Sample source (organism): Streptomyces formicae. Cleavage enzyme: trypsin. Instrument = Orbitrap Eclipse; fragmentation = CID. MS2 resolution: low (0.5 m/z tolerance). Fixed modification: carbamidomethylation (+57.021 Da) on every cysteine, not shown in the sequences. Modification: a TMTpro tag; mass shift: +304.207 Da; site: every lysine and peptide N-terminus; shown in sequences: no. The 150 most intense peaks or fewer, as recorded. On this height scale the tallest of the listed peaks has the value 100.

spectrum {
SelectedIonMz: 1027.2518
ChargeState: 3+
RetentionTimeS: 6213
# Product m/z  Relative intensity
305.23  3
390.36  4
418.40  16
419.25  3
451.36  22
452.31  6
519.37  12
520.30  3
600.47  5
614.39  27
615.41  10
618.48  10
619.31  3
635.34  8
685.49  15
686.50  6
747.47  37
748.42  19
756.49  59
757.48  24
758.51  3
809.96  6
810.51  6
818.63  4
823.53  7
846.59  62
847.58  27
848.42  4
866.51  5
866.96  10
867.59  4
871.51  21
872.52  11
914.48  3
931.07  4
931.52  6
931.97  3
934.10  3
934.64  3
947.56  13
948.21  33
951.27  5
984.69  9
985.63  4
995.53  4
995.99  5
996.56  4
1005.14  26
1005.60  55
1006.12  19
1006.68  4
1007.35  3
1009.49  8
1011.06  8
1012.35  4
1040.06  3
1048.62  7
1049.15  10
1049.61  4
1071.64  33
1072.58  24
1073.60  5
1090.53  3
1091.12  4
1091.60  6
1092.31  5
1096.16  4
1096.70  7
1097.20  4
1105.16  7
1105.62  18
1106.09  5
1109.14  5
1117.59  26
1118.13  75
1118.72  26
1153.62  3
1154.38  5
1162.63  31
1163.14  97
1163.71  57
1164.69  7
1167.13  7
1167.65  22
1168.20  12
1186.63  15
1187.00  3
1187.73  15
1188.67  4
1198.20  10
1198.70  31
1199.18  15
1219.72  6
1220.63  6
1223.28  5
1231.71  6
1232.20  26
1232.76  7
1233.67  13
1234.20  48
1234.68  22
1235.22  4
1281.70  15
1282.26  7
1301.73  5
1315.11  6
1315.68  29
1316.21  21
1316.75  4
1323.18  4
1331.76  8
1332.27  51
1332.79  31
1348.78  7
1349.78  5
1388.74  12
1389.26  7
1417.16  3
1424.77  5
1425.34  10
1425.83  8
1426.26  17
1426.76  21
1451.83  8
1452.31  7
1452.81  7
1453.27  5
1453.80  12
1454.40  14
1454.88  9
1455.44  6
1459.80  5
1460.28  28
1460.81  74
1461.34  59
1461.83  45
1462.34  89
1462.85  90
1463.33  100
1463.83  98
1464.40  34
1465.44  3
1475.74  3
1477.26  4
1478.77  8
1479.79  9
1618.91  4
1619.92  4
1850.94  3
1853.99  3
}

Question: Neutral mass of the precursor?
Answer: The neutral mass is 3078.734 Da, from (m/z − 1.00728) × 3.

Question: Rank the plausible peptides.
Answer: LTVEVPFEELKDSLDAAYK
Est. probability: 0.99

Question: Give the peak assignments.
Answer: 1163.14: b15++, 846.59: b5, 756.49: y4, 747.47: b4, 1071.64: y7, 1315.68: b18++, 614.39: y2, 847.58: b5 iso1, 1005.14: b12++, 1117.59: y14++, 757.48: y4 iso1, 1072.58: y7 iso1, 451.36: y1, 1167.65: y15++, 871.51: y5, 748.42: b4 iso1, 1105.62: b14++, 418.40: b1, 685.49: y3, 1281.70: y17++, 1186.63: y8, 947.56: b11++, 1233.67: b17++, 519.37: b2, 872.52: y5 iso1, 615.41: y2 iso1, 1198.20: b16++, 866.96: y10++, 618.48: b3, 984.69: y6, 1331.76: y18++, 1348.78: b9, 1048.62: b13++, 686.50: y3 iso1, 452.31: y1 iso1, 809.96: y9++, 1219.72: b8, 1231.71: y16++, 1349.78: b9 iso1, 600.47: b3-H2O, 931.07: y11++, 985.63: y6 iso1, 390.36: a1, 995.53: y12++, 1619.92: y9 iso1, 1618.91: y9, 419.25: b1 iso1, 619.31: b3 iso1, 520.30: b2 iso1

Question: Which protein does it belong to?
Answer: Trigger factor (tig, A0ABY3WR90), residues 15 to 33.